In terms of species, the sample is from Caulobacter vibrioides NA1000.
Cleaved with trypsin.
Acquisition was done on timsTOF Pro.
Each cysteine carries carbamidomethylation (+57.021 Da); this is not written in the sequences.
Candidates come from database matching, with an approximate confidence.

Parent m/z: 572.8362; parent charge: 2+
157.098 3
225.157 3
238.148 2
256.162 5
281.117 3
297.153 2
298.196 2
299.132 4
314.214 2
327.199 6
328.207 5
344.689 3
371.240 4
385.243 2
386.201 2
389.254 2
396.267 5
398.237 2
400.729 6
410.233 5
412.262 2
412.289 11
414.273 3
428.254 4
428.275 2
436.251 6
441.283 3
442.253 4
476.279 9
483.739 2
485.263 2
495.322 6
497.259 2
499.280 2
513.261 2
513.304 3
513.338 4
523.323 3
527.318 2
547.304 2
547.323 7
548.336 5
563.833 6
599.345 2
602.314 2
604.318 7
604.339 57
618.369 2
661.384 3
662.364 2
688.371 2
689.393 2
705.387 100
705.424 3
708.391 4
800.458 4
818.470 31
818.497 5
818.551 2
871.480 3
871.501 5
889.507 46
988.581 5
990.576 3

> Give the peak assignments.
389.254 (y3); 476.279 (y4); 547.323 (y5); 604.339 (y6); 705.387 (y7); 818.470 (y8); 889.507 (y9); 988.581 (y10); 157.098 (b2); 256.162 (b3); 327.199 (b4); 371.240 (y3-H2O); 688.371 (y7-NH3); 344.689 (y7-NH3(2+)); 800.458 (y8-H2O); 400.729 (y8-H2O(2+)); 871.501 (y9-H2O); 436.251 (y9-H2O(2+)); 523.323 (b6-H2O); 563.833 (parent-H2O(2+)); 385.243 (internal VALT)

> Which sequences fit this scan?
GVVALTGASTLR
ID confidence: firm
Lower-ranked matches: none found

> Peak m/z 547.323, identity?
Peak m/z 547.323 -> y5: the last 5 residues (ASTLR), charge 1+.

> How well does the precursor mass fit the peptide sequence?
Calculated m/z: 572.8379; error: -2.9 ppm.

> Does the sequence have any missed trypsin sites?
Zero.

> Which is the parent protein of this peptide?
YdcF-like family protein (CCNA_02301, A0A0H3C9H1), residues 39 to 50.